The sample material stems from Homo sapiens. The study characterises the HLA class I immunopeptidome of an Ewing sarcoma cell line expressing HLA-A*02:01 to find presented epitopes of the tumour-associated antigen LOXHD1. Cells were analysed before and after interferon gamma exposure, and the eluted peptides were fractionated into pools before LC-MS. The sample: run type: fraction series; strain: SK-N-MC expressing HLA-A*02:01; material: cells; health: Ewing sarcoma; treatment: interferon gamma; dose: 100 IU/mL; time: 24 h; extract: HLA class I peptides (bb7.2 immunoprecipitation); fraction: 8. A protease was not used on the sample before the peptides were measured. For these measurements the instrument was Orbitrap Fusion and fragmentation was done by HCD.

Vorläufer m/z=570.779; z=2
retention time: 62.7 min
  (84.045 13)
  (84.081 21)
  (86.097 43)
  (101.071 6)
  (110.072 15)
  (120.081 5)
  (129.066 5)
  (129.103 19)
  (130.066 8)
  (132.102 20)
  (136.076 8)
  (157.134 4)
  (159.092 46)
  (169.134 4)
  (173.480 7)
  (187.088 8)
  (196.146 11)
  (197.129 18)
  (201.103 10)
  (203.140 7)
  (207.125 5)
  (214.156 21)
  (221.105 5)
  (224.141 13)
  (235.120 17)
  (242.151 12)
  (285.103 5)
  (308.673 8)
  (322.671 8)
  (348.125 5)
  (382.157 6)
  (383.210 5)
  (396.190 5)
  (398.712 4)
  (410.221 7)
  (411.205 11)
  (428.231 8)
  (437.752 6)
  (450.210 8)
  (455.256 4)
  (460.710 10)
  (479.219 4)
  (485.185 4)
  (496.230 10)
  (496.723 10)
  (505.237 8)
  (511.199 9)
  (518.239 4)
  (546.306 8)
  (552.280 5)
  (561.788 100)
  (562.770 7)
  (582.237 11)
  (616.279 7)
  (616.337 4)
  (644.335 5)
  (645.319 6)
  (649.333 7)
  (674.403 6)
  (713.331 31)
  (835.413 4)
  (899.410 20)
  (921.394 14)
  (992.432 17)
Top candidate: QLWPHM[Oxidation]EAL [almost certain]
Matched intensity: 61%
Cleavages seen: 6 of 8
Order not shown by the fragments: Q1-L2, M6-E7
Annotated peaks:
- 84.045: imm E-H2O
- 86.097: imm L/I
- 101.071: a1
- 110.072: imm H
- 132.102: y1
- 159.092: imm W
- 203.140: y2
- 207.125: internal PH-CO
- 214.156: a2
- 224.141: b2-H2O
- 235.120: internal PH
- 242.151: b2
- 285.103: internal HM[Oxidation]
- 322.671: b5-H2O^2
- 348.125: internal M[Oxidation]EA
- 382.157: internal PHM[Oxidation]
- 396.190: b6-H2O^2
- 410.221: b3-H2O
- 411.205: b3-NH3
- 428.231: b3
- 450.210: y7^2
- 460.710: b7-H2O^2
- 479.219: y4
- 485.185: internal HM[Oxidation]EA
- 496.230: b8-H2O^2
- 496.723: b8-NH3^2
- 505.237: b8^2
- 511.199: internal PHM[Oxidation]E
- 552.280: y5-CH4SO
- 582.237: internal PHM[Oxidation]EA
- 616.279: y5
- 644.335: b5-H2O
- 645.319: b5-NH3
- 649.333: y6-CH4SO
- 713.331: y6
- 835.413: y7-CH4SO
- 899.410: y7
- 921.394: b7-NH3
- 992.432: b8-NH3